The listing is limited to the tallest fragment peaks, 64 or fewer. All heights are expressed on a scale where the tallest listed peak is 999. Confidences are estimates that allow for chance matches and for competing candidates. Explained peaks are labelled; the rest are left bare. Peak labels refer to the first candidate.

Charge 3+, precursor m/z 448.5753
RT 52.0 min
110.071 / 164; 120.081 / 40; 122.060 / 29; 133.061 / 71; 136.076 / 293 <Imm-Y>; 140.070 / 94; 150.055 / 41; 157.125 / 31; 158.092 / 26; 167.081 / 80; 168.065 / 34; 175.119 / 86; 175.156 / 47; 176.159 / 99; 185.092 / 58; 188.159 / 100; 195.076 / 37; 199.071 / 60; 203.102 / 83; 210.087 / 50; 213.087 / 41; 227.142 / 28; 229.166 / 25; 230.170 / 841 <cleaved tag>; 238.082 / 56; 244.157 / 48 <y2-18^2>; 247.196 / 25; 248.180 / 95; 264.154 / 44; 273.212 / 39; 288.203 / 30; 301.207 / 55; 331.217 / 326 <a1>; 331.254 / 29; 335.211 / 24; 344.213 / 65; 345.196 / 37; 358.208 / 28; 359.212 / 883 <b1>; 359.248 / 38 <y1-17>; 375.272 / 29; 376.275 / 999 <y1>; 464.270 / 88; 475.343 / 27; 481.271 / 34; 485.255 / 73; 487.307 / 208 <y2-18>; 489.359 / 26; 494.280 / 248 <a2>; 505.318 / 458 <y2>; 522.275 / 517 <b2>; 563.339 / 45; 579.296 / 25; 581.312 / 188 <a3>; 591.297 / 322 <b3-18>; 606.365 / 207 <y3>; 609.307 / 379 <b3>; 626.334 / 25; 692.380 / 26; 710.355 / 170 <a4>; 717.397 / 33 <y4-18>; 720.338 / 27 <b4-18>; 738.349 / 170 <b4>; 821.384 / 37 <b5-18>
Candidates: {"[+229.1629]-EYSETEK[+229.1629]": "99%"}
Mass error: +1.4 ppm
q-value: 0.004
Protein: Multidrug resistance-associated protein 1 (ABCC1, P33527)
Species: Homo sapiens
Order not shown by the fragments: none

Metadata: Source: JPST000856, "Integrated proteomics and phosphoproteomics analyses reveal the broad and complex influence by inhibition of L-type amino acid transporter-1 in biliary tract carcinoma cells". Sample source (organism): Homo sapiens. Sample details: strain: KKU-100; material: biliary tract cancer cells; extract: whole proteome. The proteins underwent trypsin digestion. The mass spectrometer used for acquisition was Q Exactive.